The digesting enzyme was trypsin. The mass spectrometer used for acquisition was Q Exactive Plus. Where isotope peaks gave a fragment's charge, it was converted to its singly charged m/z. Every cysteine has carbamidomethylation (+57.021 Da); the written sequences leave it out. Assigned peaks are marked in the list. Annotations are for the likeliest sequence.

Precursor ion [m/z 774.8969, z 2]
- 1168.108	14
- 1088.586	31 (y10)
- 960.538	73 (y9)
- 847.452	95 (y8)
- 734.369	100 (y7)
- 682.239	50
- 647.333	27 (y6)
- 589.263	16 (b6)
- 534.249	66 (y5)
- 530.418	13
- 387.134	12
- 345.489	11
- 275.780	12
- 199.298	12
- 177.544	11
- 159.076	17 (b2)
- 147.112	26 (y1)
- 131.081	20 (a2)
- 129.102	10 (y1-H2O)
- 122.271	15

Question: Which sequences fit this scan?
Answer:
1. SANSTQIISISQDGK (very high)

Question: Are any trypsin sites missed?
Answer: Count: 0.

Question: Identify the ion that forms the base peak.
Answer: The signal at m/z 734.369 corresponds to y7, namely the last 7 residues (SISQDGK), charge 1+.